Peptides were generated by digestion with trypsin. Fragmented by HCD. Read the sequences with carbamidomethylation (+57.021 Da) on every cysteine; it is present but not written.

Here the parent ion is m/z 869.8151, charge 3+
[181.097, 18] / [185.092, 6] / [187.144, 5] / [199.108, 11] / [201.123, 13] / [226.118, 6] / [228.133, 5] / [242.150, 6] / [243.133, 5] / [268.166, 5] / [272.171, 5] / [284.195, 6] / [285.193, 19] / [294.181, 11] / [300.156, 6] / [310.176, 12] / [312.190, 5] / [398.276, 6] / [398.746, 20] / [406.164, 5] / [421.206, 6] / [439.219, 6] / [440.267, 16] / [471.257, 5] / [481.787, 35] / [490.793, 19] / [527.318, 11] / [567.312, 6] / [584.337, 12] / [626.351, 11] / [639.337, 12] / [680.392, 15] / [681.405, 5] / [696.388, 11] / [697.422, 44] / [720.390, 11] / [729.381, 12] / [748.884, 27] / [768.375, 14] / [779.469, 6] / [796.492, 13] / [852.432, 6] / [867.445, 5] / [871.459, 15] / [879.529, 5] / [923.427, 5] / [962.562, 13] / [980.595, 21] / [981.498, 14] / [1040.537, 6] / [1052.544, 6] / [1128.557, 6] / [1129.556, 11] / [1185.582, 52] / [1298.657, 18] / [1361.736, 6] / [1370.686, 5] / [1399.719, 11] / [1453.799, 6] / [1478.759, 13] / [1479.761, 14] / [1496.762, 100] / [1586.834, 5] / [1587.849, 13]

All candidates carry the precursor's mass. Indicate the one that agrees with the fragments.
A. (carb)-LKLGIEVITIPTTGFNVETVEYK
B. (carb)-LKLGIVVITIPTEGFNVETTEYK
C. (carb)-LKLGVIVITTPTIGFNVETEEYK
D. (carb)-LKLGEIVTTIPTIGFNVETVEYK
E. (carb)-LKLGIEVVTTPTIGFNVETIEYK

Option D. Count the b and y ions that match: 13 for A, 4 for B, 4 for C, 18 for D and 7 for E.

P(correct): 99%
Fragment assignments: 181.097 = internal PT-H2O | 199.108 = internal PT | 201.123 = internal VT | 243.133 = internal EI | 268.166 = b2-NH3 | 285.193 = b2 | 294.181 = internal TIP-H2O | 300.156 = internal LGE | 310.176 = y2 | 312.190 = internal TIP | 398.276 = b3 | 398.746 = b7(2+) | 421.206 = y3-H2O | 439.219 = y3 | 440.267 = b8-H2O(2+) | 490.793 = b9-H2O(2+) | 567.312 = b5-NH3 | 584.337 = b5 | 639.337 = y5 | 680.392 = b6-NH3 | 697.422 = b6 | 748.884 = y13(2+) | 768.375 = y6 | 779.469 = b7-NH3 | 796.492 = b7 | 867.445 = y7 | 879.529 = b8-H2O | 981.498 = y8 | 1128.557 = y9 | 1185.582 = y10 | 1298.657 = y11 | 1399.719 = y12 | 1478.759 = y13-H2O | 1479.761 = y13-H2O isotope | 1496.762 = y13